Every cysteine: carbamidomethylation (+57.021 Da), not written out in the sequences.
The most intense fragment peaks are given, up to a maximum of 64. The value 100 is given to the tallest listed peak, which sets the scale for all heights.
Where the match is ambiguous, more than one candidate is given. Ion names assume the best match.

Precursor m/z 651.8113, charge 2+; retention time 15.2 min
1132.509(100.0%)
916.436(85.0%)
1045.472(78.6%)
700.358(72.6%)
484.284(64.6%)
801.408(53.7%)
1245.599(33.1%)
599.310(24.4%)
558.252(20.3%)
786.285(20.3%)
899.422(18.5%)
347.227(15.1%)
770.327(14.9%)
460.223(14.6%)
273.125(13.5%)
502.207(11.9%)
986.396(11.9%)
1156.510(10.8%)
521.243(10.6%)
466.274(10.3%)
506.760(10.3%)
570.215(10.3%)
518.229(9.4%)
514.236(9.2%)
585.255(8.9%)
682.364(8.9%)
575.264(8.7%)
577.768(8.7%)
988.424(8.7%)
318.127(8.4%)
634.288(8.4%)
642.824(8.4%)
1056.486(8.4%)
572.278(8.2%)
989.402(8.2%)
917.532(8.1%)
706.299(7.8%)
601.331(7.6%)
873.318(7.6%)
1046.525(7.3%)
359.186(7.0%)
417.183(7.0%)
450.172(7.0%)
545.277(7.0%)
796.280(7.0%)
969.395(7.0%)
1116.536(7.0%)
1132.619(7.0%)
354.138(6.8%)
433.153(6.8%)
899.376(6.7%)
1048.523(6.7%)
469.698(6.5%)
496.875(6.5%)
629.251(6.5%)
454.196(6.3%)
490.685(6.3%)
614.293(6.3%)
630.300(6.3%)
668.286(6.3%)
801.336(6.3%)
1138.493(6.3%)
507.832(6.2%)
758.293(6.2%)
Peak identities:
347.227	y3 +SLK
484.284	y4 +H
599.310	y5 +D
700.358	y6 +T
801.408	y7 +T
916.436	y8 +D
1045.472	y9 +E
1132.509	y10 +S
1245.599	y11 +L
502.207	b5
1156.510	b11
466.274	y4-H2O
899.422	y8-NH3
514.236	y9-H2O++
558.252	y10-NH3++
614.293	y11-H2O++
585.255	b6-H2O
801.336	b8-H2O
469.698	b9-H2O++
1138.493	b11-H2O
318.127	DTT internal
354.138	TDH internal
433.153	SEDT internal
Likeliest peptide: GLSEDTTDHSLK, almost certain, 99%
Share of listed intensity explained: 65% | Precursor neutral mass: 1301.608 Da | Residues the ladder does not order: S10-L11

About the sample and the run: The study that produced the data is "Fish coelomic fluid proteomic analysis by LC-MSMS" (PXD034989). Proteolysis: trypsin. Instrument of acquisition: timsTOF Pro.